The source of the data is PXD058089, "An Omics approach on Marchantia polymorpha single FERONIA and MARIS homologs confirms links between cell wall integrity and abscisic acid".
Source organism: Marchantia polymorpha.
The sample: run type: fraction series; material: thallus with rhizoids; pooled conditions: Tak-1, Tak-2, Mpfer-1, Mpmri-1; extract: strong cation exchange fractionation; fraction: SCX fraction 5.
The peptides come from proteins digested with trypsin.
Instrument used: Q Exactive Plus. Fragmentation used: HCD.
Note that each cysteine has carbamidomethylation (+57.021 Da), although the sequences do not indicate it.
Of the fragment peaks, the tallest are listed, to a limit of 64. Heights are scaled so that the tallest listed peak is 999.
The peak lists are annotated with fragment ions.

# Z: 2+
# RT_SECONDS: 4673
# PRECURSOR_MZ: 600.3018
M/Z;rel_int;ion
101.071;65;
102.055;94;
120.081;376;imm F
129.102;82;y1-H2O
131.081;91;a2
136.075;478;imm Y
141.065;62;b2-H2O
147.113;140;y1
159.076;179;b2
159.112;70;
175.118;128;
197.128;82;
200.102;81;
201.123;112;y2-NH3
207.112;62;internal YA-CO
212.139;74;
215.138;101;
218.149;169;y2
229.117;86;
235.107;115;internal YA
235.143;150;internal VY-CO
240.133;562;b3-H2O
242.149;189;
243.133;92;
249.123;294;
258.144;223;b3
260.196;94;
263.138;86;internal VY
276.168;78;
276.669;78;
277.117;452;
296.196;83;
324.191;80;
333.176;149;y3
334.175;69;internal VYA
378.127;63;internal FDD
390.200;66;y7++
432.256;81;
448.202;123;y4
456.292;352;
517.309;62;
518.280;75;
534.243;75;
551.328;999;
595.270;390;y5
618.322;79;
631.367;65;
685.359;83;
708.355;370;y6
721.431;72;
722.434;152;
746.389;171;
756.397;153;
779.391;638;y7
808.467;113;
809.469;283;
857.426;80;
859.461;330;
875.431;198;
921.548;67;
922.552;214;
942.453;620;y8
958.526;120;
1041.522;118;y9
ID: ASVYAIFDDAK (0.99)
Modified residues: none
Intensity explained: 48%
Cleavages seen: 9 of 10
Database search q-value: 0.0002
Precursor neutral mass: 1198.589 Da